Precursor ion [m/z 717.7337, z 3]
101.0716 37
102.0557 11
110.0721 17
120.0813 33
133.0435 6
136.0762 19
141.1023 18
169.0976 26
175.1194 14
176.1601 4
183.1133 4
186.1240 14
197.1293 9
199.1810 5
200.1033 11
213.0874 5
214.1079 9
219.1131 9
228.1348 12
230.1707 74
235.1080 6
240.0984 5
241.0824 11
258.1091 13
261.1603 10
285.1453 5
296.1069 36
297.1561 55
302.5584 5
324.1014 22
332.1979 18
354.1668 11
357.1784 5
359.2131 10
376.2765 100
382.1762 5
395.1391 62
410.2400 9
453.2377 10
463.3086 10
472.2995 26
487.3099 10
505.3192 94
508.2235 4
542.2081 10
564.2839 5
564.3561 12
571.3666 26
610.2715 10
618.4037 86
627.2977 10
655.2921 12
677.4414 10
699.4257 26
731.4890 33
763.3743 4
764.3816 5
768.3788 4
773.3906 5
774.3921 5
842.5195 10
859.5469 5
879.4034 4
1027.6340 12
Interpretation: C[Carbamidomethyl]YAFLLVQEPAQIIEK[TMT6plex] (0.99)
PTMs: carbamidomethylation on C1 and a TMT 6/10/11-plex tag on K16
Molecular formula: C97[13C]4H160N21[15N]O27S
Matched intensity: 76%
Bond coverage: 11 of 15
Observed mass: 2150.179 Da
Order not shown by the fragments: C1-Y2, V7-E9, P10-A11
Annotated peaks:
101.0716 37 Q immonium
102.0557 11 E immonium
110.0721 17 n/a
120.0813 33 F immonium
133.0435 6 a1+
136.0762 19 Y immonium
141.1023 18 internal-PA-CO
169.0976 26 internal-PA
175.1194 14 n/a
176.1601 4 n/a
183.1133 4 n/a
186.1240 14 n/a
197.1293 9 n/a
199.1810 5 n/a
200.1033 11 internal-AQ
213.0874 5 n/a
214.1079 9 n/a
219.1131 9 internal-AF
228.1348 12 internal-VQ
230.1707 74 intact tag
235.1080 6 internal-YA
240.0984 5 internal-QE-H2O
241.0824 11 n/a
258.1091 13 internal-QE
261.1603 10 internal-FL
285.1453 5 n/a
296.1069 36 a2+
297.1561 55 internal-PAQ
302.5584 5 n/a
324.1014 22 b2+
332.1979 18 internal-AFL
354.1668 11 n/a
357.1784 5 internal-VQE
359.2131 10 n/a
376.2765 100 y1+
382.1762 5 internal-YAF
395.1391 62 b3+
410.2400 9 internal-PAQI
453.2377 10 n/a
463.3086 10 n/a
472.2995 26 n/a
487.3099 10 y2-H2O+
505.3192 94 y2+
508.2235 4 n/a
542.2081 10 b4+
564.2839 5 n/a
564.3561 12 n/a
571.3666 26 n/a
610.2715 10 n/a
618.4037 86 y3+
627.2977 10 a5+
655.2921 12 b5+
677.4414 10 n/a
699.4257 26 n/a
731.4890 33 y4+
763.3743 4 n/a
764.3816 5 n/a
768.3788 4 b6+
773.3906 5 n/a
774.3921 5 n/a
842.5195 10 y5-NH3+
859.5469 5 y5+
879.4034 4 n/a
1027.6340 12 y7+

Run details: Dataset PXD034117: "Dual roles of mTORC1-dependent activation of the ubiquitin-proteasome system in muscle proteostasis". The sample was sourced from Mus musculus. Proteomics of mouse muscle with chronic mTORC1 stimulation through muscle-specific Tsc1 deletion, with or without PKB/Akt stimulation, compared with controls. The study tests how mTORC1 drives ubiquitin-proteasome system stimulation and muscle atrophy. Experimental condition: material: skeletal muscle. Proteins were proteolysed with trypsin. The spectra were recorded on Q Exactive HF.